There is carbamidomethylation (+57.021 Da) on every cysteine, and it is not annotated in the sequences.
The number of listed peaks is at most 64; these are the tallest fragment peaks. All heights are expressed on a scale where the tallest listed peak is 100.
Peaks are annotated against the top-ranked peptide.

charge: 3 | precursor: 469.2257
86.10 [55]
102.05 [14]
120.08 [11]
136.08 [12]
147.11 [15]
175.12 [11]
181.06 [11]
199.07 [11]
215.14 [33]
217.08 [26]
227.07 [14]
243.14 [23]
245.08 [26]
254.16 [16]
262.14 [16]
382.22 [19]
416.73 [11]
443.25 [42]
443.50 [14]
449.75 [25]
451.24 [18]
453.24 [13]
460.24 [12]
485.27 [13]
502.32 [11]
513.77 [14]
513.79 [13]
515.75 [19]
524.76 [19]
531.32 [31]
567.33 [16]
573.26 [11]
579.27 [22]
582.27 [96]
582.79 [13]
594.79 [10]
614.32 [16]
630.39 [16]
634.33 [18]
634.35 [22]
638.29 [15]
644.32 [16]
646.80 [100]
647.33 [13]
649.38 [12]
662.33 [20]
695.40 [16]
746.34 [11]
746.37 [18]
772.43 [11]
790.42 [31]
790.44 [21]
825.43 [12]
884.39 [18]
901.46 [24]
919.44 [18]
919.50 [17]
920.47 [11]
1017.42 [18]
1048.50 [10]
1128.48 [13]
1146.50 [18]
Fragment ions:
mz,ion
147.11,y1+
262.14,y2+
531.32,y4+
630.39,y5+
790.42,y6+
460.24,y7++
1048.50,y8+
524.76,y8++
582.27,y9++
646.80,y10++
901.46,y7-H2O+
451.24,y7-H2O++
515.75,y8-H2O++
1146.50,y9-NH3+
573.26,y9-H2O++
638.29,y10-NH3++
215.14,a2+
217.08,internal ED-CO
227.07,internal ED-H2O
245.08,internal ED
86.10,imm L/I
102.05,imm E
Shortlist:
  IEDEECVRLDK [99%]
Modifications: only the fixed ones | Molecular formula: C57H96N16O23S | Monoisotopic mass: 1404.6555 Da | Error: -0.2 ppm | Matched intensity: 50% | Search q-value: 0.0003 | Taxon: Homo sapiens

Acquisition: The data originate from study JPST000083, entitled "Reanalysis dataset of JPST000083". The sample was obtained from Homo sapiens. Deep proteome profiling of a human induced pluripotent stem cell line by single-shot LC-MS/MS on a two-meter monolithic silica C18 capillary column without prefractionation. there are no experimental groups. Conditions of this sample: strain: 414C2 induced pluripotent stem cell line; material: cells. enzyme=trypsin. Data were collected on TripleTOF 5600.